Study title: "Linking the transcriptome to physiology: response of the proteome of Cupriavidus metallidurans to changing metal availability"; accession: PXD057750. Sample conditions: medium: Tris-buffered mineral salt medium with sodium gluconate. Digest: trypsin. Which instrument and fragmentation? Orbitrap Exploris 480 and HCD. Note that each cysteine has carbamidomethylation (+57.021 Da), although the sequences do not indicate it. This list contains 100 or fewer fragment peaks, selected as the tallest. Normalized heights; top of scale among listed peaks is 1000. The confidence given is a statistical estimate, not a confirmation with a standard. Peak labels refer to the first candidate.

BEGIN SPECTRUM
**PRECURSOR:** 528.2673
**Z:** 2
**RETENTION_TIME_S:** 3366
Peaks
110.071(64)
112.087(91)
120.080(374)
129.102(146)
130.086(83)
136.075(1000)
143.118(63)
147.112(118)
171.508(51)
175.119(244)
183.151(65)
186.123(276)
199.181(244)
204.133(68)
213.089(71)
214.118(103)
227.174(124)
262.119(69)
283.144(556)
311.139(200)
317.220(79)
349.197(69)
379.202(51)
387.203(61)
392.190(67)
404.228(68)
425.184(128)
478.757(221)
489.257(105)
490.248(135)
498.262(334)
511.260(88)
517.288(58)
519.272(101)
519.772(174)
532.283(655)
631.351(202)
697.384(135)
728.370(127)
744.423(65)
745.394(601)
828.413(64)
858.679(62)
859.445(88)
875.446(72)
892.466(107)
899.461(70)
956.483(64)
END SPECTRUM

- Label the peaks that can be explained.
  immonium R-NH3 (112.087) | immonium F (120.080) | immonium Y (136.075) | y1 (175.119) | int. NV-CO (186.123) | int. NV (214.118) | int. FN (262.119) | a2 (283.144) | b2 (311.139) | y4-NH3 (387.203) | y4 (404.228) | b3 (425.184) | y6 (532.283) | y7 (631.351) | y8-NH3 (728.370) | y8 (745.394) | y9-NH3 (875.446) | y9 (892.466)

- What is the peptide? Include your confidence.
  YFNVGAGTAR
Match probability: 0.99

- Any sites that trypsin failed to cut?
  No missed sites.